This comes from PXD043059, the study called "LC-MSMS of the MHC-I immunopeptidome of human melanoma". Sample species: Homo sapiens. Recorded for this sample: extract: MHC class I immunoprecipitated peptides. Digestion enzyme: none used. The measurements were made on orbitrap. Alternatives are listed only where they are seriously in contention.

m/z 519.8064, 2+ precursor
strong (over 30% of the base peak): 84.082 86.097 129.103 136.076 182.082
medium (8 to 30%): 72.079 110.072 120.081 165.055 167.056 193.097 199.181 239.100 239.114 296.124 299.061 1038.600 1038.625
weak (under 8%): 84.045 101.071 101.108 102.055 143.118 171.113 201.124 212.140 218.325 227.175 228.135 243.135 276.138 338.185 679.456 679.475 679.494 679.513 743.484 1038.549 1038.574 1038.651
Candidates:
1. KM(+15.99)KILLGGY: 99%
PTMs: oxidation on M2
Molecular formula: C48H83N11O12S
Theoretical neutral mass: 1037.5943 Da
Error: +3.8 ppm
Intensity explained: 64%
Source protein: Cell division cycle 5-like protein (CDC5L, Q99459)
Protein positions: 716-724
Precursor neutral mass: 1037.598 Da
Labelled peaks: immonium K-NH3 (84.082), immonium L/I (86.097), a1 (101.108), immonium Y (136.076), internal-LG-CO (143.118), internal-LG (171.113), y1 (182.082), internal-IL-CO (199.181), b2-CH4SO (212.140), internal-IL (227.175), internal-LGG (228.135), y2 (239.100), b2 (276.138), y3 (296.124), b6 (743.484), parent (1038.600)